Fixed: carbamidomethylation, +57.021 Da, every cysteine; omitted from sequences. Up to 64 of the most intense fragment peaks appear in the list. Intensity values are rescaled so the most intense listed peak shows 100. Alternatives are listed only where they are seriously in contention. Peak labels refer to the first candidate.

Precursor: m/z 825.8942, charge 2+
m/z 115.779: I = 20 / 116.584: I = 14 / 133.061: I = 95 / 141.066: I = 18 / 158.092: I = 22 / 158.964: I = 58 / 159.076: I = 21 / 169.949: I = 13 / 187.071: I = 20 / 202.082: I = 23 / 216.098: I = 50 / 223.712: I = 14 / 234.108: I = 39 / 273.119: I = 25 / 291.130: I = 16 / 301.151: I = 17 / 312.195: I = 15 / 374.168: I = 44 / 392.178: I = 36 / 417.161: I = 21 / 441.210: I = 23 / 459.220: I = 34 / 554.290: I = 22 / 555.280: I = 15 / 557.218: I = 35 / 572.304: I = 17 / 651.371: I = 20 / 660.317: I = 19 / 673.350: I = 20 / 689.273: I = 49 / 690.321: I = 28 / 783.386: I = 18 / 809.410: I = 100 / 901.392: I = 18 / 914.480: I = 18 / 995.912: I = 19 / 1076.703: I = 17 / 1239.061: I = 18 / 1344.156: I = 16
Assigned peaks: 133.06 -> y1, 141.07 -> internal TG-H2O, 159.08 -> internal TG, 187.07 -> internal GE, 216.10 -> y2-H2O, 234.11 -> y2, 273.12 -> y3-H2O, 291.13 -> y3, 374.17 -> y4-H2O, 392.18 -> y4, 417.16 -> internal GEET, 441.21 -> b5-H2O, 459.22 -> b5, 554.29 -> b6-H2O, 555.28 -> b6-NH3, 572.30 -> b6, 673.35 -> b7, 689.27 -> y7-H2O
Peptide: SGVNTLTTAVGEETGTN - 90%
Elemental formula: C66H111N19O30
Error: -0.3 ppm
Intensity explained: 52%
Protein match: Uncharacterized protein (NVIE_016740, A0A060HS03)
Protein's organism: Nitrososphaera viennensis

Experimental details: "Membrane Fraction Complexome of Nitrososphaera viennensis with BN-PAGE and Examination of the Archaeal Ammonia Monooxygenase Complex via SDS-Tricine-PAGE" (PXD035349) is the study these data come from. Species sampled: Nitrososphaera viennensis EN76. Membrane fractions were isolated by ultracentrifugation, solubilised with DDM and separated by 3-12% BN-PAGE or 15% SDS-Tricine-PAGE. Gel bands were reduced, alkylated and digested with trypsin, chymotrypsin or GluC, then desalted on C18 StageTips. Analysis by nanoLC-MS/MS on a Q Exactive HF-X with HCD. Experimental condition: strain: EN76; material: membrane fraction; medium: freshwater medium with ammonium chloride and pyruvate; setting: continuous bioreactor culture; extract: n-dodecyl-beta-D-maltoside solubilised membrane proteins, gel bands. Digestion protease: trypsin. These are deconvoluted peaks, so an ion of higher charge, the precursor included, can appear at its 1+ m/z.